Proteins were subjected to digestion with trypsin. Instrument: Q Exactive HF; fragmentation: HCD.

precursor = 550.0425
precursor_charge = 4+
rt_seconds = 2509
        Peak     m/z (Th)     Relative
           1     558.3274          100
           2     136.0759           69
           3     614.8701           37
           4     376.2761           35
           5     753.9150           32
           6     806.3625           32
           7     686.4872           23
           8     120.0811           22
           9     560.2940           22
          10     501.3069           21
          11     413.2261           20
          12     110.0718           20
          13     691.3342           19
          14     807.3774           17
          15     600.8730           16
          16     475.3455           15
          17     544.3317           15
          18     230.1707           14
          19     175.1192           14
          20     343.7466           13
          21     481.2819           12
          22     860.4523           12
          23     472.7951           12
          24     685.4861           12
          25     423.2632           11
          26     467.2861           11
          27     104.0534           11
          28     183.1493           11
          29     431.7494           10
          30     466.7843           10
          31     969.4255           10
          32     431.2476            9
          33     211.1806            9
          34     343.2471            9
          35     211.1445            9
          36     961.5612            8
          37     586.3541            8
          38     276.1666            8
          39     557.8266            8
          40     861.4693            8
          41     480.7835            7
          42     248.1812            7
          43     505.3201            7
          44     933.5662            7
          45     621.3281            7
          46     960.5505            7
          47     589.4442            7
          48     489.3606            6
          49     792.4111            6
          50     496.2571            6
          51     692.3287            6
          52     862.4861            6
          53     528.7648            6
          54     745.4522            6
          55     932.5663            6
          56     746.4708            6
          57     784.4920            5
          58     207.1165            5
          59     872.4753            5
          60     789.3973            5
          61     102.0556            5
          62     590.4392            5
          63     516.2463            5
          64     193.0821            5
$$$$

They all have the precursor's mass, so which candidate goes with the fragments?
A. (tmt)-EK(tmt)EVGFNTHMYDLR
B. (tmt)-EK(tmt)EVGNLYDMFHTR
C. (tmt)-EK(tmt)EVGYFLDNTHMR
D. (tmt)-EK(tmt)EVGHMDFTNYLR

(tmt)-EK(tmt)EVGNLYDMFHTR (B). For the b and y ions, the match counts are 4 for A, 14 for B, 4 for C and 4 for D.

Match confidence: firm
Peak assignments:
mz,ion
102.0556,imm E
104.0534,imm M
110.0718,imm H
120.0811,imm F
136.0759,imm Y
175.1192,y1
207.1165,y3++
230.1707,whole tag
276.1666,y2
413.2261,y3
423.2632,b3++
472.7951,b4++
501.3069,b5++
558.3274,b6++
560.2940,y4
614.8701,b7++
691.3342,y5
753.9150,b9++
806.3625,y6
969.4255,y7